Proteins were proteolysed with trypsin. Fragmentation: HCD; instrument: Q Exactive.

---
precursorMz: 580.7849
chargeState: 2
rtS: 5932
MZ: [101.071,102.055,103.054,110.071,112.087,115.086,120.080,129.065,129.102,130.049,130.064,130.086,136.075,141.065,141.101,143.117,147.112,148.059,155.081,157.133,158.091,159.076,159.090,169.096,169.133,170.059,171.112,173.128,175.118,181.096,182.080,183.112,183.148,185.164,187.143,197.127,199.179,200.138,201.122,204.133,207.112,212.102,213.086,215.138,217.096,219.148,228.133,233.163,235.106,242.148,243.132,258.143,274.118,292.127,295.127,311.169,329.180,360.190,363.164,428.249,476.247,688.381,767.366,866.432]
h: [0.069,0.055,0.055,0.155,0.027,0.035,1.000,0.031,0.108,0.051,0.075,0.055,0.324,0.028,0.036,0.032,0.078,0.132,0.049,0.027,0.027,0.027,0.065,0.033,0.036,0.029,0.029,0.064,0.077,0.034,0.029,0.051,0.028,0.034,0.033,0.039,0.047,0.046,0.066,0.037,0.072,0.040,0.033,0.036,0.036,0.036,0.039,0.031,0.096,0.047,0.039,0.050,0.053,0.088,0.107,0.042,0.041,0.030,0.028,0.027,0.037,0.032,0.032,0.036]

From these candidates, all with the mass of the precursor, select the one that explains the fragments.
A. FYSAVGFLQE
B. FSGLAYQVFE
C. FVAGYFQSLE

FSGLAYQVFE, candidate B.

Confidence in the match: 99%
Peak labels: imm(F) = 120.080, imm(Y) = 136.075, y1 = 148.059, y2 = 295.127, b2 = 235.106, b3 = 292.127, a2 = 207.112, imm(Q) = 101.071, imm(E) = 102.055, b3-H2O = 274.118, y1-H2O = 130.049, SGL internal = 258.143, GLA internal = 242.148, QV-CO internal = 200.138, SGLA internal = 329.180, QV internal = 228.133, b5 = 476.247, b8 = 866.432, b2-H2O = 217.096, GL-CO internal = 143.117, b7 = 767.366, GL internal = 171.112, AYQ internal = 363.164